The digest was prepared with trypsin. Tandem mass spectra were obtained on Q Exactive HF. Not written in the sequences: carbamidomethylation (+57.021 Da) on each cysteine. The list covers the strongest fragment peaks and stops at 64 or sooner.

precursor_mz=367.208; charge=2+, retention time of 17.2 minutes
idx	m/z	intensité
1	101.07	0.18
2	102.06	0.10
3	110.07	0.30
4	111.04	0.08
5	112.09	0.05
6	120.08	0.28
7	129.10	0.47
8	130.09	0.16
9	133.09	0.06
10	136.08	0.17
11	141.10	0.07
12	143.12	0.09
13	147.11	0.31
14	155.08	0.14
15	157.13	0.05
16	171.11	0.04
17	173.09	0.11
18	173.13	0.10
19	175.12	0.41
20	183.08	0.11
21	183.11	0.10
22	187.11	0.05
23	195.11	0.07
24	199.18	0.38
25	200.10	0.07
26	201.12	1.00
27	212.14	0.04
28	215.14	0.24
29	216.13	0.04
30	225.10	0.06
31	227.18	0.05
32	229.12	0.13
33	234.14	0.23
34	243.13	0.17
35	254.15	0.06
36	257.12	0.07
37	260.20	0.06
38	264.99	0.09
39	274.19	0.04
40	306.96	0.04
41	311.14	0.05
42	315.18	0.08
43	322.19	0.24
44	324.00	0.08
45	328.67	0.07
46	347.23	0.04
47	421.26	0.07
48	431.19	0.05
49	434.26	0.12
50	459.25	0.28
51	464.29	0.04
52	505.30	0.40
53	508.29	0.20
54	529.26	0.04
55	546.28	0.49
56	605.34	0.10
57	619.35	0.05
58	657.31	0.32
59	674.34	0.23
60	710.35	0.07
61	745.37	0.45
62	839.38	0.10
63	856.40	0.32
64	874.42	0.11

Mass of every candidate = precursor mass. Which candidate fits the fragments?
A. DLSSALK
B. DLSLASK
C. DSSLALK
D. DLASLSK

D - DLASLSK.

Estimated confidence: almost certain, 99%
Peak identities:
- y1-H2O, 129.10
- y1-NH3, 130.09
- y1, 147.11
- a2, 201.12
- y2-H2O, 216.13
- b2, 229.12
- y2, 234.14
- y3, 347.23
- y4, 434.26
- y5, 505.30
Likely also present: LLEAQSHFR, 3+, precursor 367.53. Ions: y1 175.12, b2 227.18, y2 322.19, y3 459.25, y4 546.28, y5 674.34, y6 745.37, y7 874.42